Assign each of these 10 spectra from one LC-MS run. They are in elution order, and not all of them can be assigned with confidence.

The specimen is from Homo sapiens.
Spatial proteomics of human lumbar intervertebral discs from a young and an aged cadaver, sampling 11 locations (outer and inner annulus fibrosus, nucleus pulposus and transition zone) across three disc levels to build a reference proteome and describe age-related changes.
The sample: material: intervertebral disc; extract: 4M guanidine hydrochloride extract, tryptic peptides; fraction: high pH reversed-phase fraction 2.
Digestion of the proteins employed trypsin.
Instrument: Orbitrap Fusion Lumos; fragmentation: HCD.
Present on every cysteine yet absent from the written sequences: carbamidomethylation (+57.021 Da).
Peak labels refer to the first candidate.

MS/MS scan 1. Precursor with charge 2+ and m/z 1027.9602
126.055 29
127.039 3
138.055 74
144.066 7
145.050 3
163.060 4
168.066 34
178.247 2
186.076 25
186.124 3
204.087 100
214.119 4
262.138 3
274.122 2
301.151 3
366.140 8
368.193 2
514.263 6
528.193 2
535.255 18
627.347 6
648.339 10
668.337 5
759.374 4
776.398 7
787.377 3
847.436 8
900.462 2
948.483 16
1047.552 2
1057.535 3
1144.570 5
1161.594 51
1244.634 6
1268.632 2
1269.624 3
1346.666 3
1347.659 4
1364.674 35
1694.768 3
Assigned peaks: 262.138: y2, 535.255: y4, 648.339: y5, 776.398: y6, 847.436: y7, 948.483: y8, 1047.552: y9, 214.119: b2, 514.263: b5, 627.347: b6, 787.377: b7, 900.462: b8, 759.374: y6-NH3, 368.193: b4-H2O, 186.124: a2, 138.055: HexNAc fragment, 144.066: HexNAc fragment, 168.066: HexNAc-2H2O, 186.076: HexNAc-H2O, 204.087: HexNAc, 366.140: HexHexNAc, 528.193: Hex2HexNAc, 1161.594: Y0, 1364.674: Y1, 274.122: internal IC, 301.151: internal TAQ
Top candidate: N[+892.3172]VTAQICIDK selected as M+1, probability 90%
Modifications: an N-glycan of composition HexNAc2Hex3 on N1
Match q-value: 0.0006
Organism: Homo sapiens

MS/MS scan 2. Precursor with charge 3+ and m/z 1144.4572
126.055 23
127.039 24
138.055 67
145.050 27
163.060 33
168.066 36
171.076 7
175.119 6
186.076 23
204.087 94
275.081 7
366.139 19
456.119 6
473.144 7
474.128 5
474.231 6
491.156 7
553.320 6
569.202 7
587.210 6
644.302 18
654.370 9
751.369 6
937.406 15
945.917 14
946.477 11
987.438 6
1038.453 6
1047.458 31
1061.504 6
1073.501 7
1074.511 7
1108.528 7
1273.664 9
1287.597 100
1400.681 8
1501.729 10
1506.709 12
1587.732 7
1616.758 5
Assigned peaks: 175.119: y1, 553.320: y4, 654.370: y5, 946.477: y7, 1061.504: y8, 1287.597: y10, 644.302: y10(2+), 1400.681: y11, 1501.729: y12, 751.369: y12(2+), 1616.758: y13, 275.081: b2, 491.156: b4, 473.144: b4-H2O, 474.128: b4-NH3, 587.210: b5-NH3, 138.055: HexNAc fragment, 168.066: HexNAc-2H2O, 186.076: HexNAc-H2O, 204.087: HexNAc, 366.139: HexHexNAc, 945.917: Y0(2+), 1047.458: Y1(2+)
Top candidate: CN[+1540.5285]DTIPEDYETHQLR, probability 90%
Modifications: an N-glycan of composition HexNAc2Hex7 on N2
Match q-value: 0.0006
Organism: Homo sapiens

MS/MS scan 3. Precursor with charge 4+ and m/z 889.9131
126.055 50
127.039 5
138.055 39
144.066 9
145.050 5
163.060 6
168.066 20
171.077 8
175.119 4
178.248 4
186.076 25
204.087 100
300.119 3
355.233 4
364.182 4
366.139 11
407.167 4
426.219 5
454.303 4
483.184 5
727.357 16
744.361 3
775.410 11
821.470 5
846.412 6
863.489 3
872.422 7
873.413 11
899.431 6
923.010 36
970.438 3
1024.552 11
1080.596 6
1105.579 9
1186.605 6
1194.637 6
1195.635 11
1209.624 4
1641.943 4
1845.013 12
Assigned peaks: no ion series assigned
Top candidate: not identified

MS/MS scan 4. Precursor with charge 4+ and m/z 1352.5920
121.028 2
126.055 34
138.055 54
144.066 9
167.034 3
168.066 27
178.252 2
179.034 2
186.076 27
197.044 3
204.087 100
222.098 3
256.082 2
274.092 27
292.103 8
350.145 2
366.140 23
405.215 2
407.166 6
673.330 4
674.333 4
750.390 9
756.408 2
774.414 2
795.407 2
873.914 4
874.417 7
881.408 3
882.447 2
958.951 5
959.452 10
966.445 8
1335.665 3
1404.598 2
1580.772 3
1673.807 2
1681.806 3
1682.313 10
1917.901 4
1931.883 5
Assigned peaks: no ion series assigned
Top candidate: no reliable match

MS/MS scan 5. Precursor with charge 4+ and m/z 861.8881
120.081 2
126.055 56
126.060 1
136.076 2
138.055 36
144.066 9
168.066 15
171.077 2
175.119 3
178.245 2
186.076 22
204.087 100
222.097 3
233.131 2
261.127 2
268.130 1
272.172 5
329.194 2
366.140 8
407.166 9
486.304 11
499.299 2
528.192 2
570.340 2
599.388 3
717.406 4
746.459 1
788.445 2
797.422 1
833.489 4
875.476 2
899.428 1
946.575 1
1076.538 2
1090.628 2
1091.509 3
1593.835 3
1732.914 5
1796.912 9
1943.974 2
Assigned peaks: 175.119: y1, 486.304: y4, 599.388: y5, 746.459: y6, 833.489: y7, 946.575: y8, 1090.628: y10, 261.127: b2, 1091.509: b10-NH3, 233.131: a2, 138.055: HexNAc fragment, 144.066: HexNAc fragment, 168.066: HexNAc-2H2O, 186.076: HexNAc-H2O, 204.087: HexNAc, 366.140: HexHexNAc, 528.192: Hex2HexNAc, 797.422: Y0(2+), 1593.835: Y0, 1796.912: Y1, 120.081: imm. F
Top candidate: M[+15.9949]IEN[+1850.6926]GSLSFLPTLR, probability 90%
Modifications: oxidation on M1 and an N-glycan of composition HexNAc6Hex3Fuc1 on N4
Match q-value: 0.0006
Organism: Homo sapiens

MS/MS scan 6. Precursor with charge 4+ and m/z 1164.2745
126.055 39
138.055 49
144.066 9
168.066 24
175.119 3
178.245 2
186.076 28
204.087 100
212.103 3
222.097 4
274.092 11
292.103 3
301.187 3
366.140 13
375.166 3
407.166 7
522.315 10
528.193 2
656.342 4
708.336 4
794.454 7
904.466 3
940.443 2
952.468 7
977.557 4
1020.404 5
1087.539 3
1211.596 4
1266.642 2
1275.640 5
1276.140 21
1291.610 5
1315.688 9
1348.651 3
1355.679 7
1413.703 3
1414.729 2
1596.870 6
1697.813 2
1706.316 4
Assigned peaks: no ion series assigned
Top candidate: none found

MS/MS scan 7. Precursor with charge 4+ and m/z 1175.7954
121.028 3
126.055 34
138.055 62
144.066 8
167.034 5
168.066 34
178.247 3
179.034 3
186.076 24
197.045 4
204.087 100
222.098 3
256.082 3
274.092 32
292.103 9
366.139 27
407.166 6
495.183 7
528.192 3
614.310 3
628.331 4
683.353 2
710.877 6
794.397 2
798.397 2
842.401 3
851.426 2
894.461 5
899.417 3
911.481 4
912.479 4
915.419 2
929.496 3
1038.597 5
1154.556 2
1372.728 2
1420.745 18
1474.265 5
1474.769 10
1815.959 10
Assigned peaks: no ion series assigned
Top candidate: not identified

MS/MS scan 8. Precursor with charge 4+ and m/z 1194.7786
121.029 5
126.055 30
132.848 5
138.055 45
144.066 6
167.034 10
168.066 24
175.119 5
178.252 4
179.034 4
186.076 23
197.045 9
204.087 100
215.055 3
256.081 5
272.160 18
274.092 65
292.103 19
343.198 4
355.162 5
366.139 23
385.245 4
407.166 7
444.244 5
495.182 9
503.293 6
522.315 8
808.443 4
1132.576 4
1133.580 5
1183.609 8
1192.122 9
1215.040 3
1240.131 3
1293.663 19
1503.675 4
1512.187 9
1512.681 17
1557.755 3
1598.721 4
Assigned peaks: no ion series assigned
Top candidate: no reliable match

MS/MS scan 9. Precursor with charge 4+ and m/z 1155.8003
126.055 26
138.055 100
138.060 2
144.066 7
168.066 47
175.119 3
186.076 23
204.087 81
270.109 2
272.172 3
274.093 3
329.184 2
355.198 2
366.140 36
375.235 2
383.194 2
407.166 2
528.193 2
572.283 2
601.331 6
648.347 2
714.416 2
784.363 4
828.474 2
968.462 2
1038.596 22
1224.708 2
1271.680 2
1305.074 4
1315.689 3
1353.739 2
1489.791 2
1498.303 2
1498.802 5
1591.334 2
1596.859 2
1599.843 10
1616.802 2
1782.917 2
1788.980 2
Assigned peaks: 175.119: y1, 375.235: y3, 601.331: y5, 714.416: y6, 1038.596: y9, 1224.708: y11, 1353.739: y12, 138.055: HexNAc fragment, 144.066: HexNAc fragment, 168.066: HexNAc-2H2O, 186.076: HexNAc-H2O, 204.087: HexNAc, 366.140: HexHexNAc, 528.193: Hex2HexNAc, 1498.303: Y0(2+), 1599.843: Y1(2+), 329.184: internal NLT, 1498.802: Y0(2+) iso1
Top candidate: LNN[+1622.5816]LTFLYLDHNALESVPLNLPESLR selected as M+2, probability 90%
Modifications: an N-glycan of composition HexNAc4Hex5 on N3
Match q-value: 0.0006
Organism: Homo sapiens

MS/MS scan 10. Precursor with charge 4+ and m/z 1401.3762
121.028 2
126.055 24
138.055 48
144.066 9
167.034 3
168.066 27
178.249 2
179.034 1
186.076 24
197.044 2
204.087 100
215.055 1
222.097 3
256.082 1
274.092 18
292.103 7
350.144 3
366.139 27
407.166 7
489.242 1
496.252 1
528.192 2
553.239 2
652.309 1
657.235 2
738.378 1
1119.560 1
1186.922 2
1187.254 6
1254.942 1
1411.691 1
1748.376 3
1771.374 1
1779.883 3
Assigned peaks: no ion series assigned
Top candidate: no peptide assigned